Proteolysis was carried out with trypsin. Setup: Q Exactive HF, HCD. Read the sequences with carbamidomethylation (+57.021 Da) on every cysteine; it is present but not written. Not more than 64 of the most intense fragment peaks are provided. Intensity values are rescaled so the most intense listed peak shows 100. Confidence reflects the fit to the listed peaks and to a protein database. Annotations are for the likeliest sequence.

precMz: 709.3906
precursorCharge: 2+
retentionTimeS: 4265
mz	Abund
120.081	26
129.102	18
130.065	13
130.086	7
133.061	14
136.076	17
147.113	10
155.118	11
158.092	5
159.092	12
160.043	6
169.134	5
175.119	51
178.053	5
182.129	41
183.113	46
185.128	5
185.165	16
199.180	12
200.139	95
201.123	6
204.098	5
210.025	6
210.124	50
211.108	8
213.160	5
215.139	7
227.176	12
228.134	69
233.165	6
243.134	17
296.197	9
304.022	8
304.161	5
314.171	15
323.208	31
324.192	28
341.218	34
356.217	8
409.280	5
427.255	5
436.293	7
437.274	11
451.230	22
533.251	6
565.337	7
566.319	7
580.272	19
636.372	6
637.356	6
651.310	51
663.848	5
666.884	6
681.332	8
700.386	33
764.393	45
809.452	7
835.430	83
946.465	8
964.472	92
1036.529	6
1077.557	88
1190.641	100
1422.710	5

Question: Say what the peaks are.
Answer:
- y_1, 175.12
- y_2, 304.16
- y_3, 451.23
- y_4, 580.27
- y_5, 651.31
- y_6, 764.39
- y_7, 835.43
- y_8, 964.47
- y_9, 1077.56
- y_10, 1190.64
- b_2, 228.13
- b_3, 341.22
- y_1-NH3, 158.09
- y_8-H2O, 946.47
- b_2-H2O, 210.12
- b_2-NH3, 211.11
- b_3-H2O, 323.21
- b_3-NH3, 324.19
- b_4-H2O, 436.29
- b_4-NH3, 437.27
- b_5-H2O, 565.34
- b_5-NH3, 566.32
- b_6-H2O, 636.37
- b_6-NH3, 637.36
- a_2, 200.14
- precursor-H2O++, 700.39
- internal AL, 185.13
- internal VI-CO, 185.17
- internal IL-CO, 199.18
- internal VI, 213.16
- internal LE-CO, 215.14
- internal IL, 227.18
- internal LE, 243.13
- internal LEA, 314.17
- internal ILE, 356.22
- internal ILEA, 427.26
- immonium F, 120.08

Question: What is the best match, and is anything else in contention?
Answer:
1) QVILEALAEFER 0.99

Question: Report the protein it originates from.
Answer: Astacin-like metalloendopeptidase (ASTL, Q6HA08), residues 118 to 129.

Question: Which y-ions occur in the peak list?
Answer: y1, y2, y3, y4, y5, y6, y7, y8, y9 and y10.